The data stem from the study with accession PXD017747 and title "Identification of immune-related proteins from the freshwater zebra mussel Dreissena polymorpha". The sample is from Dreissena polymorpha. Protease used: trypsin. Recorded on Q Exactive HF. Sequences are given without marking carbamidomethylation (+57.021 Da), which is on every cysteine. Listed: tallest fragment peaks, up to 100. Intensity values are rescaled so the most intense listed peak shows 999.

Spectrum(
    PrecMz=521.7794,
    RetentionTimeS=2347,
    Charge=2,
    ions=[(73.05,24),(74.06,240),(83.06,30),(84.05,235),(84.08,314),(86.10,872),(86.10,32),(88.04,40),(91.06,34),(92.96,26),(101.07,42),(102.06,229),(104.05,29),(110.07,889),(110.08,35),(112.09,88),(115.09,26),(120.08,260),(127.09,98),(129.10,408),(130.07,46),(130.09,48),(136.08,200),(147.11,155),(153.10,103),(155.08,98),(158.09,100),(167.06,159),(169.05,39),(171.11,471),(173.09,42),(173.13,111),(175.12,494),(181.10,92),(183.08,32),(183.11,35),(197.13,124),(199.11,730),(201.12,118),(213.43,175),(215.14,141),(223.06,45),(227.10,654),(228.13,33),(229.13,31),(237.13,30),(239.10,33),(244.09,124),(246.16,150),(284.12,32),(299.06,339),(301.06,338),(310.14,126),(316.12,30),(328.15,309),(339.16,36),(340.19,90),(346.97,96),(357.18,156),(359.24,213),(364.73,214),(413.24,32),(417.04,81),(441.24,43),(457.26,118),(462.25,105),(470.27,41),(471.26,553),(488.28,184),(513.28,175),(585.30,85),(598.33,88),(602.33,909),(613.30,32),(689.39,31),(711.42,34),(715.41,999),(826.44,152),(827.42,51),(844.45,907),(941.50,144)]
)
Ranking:
  TPEINEIAR (confidence 99%)
PTMs: none
Explained intensity: 63%
Bonds covered: 8 of 8
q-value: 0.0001
Stretches of unproven order: none
Fragment assignments: y1 at 175.12, y2 at 246.16, y3 at 359.24, y4 at 488.28, y5 at 602.33, y6 at 715.41, y7 at 844.45, y8 at 941.50, y8^2 at 471.26, b2 at 199.11, b3 at 328.15, b4 at 441.24, y1-NH3 at 158.09, y2-NH3 at 229.13, y4-H2O at 470.27, y5-NH3 at 585.30, y7-H2O at 826.44, y7-NH3 at 827.42, y8-H2O^2 at 462.25, b2-H2O at 181.10, b3-H2O at 310.14, a1 at 74.06, a2 at 171.11, a4 at 413.24, PE internal at 227.10, IN internal at 228.13, NE internal at 244.09, EIN-H2O internal at 339.16, PEI internal at 340.19, EIN internal at 357.18, imm. E-H2O at 84.05, imm. L/I at 86.10, imm. E at 102.06, imm. R-NH3 at 112.09